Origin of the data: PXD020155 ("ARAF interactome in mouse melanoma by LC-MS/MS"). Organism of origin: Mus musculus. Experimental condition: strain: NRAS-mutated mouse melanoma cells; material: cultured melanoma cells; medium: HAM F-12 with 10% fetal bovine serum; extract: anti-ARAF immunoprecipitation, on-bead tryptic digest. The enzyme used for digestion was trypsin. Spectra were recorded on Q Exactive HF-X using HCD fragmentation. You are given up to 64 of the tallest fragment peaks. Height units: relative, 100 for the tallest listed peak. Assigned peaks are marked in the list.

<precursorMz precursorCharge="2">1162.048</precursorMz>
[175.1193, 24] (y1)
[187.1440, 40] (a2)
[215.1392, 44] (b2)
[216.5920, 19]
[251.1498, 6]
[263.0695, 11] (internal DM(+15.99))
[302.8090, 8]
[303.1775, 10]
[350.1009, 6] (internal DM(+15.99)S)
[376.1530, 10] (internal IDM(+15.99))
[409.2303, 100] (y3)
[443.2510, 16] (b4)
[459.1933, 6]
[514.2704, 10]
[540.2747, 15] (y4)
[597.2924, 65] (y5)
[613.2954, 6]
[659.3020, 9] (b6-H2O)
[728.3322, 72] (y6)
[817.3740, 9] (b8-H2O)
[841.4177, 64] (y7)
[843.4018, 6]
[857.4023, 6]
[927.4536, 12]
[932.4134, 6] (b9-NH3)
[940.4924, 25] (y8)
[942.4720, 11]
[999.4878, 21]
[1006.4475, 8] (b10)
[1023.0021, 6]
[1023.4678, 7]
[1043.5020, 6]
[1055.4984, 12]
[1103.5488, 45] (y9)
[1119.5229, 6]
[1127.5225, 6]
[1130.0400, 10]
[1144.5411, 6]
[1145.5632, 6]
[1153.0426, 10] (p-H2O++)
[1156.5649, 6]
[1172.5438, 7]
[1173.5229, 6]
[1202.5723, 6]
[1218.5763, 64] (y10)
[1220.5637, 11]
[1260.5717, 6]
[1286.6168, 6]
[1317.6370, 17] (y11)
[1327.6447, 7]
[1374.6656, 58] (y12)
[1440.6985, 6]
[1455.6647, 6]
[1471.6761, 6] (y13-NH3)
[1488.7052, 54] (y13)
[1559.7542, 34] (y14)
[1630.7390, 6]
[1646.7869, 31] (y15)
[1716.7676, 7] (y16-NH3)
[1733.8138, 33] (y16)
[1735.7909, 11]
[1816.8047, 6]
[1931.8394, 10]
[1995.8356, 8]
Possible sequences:
* TIIDM(+15.99)SSANGVDYVIMGMPHR: 99%
Chemical formula: C98H159N27O32S3
Calculated monoisotopic mass: 2322.0807 Da
Share of listed intensity explained: 75%
Bond coverage: 17 of 20
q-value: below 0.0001
Protein match: 2-oxoglutarate dehydrogenase complex component E1 (Ogdh, Q60597)
Residues: 292-312
Observed mass: 2322.081 Da